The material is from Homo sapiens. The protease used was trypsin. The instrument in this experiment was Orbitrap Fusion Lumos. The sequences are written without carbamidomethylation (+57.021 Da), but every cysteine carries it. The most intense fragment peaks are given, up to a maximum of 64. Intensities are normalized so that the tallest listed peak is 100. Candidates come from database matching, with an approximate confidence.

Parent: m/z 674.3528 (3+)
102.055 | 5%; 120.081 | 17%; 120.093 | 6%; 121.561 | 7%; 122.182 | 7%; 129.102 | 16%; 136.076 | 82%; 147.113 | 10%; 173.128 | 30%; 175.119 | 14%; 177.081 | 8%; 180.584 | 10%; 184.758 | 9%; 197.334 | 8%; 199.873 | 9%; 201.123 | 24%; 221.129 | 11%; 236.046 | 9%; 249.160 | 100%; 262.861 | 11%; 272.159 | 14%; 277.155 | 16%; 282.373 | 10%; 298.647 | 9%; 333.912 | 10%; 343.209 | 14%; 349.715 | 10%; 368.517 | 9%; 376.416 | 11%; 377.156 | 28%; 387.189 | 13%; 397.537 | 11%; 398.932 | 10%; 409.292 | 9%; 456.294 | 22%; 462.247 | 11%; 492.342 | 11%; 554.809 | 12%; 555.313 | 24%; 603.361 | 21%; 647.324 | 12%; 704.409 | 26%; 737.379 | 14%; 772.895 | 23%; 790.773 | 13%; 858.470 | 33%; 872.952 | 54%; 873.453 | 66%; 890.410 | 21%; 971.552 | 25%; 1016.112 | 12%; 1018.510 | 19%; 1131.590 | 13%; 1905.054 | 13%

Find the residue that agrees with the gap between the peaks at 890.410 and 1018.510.
The spacing comes out at 128.100. That corresponds to lysine (K), residue mass 128.095.

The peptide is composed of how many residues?
Its length is 17 residues.

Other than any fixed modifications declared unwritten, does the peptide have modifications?
Nope.

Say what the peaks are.
102.055 = Imm-E, 129.102 = y1-18, 136.076 = Imm-Y, 147.113 = y1, 173.128 = internal IS-28, 201.123 = internal IS, 249.160 = a2, 272.159 = internal SIA, 277.155 = b2, 387.189 = internal SIAD, 647.324 = y5, 737.379 = y12^2, 772.895 = y13^2, 872.952 = y15^2, 873.453 = b15^2, 890.410 = y7, 1018.510 = y8, 1131.590 = y9

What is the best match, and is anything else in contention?
YISIADVQIKNEEELEK
Probability correct: 99%

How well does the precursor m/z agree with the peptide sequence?
Theory gives m/z 674.3528; the error is then +0.1 ppm.

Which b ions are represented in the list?
b2 and b15.

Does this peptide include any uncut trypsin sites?
It contains 1, located after K10.

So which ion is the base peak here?
The peak at m/z 249.160 is a2: the first 2 residues (YI), charge 1+, minus CO.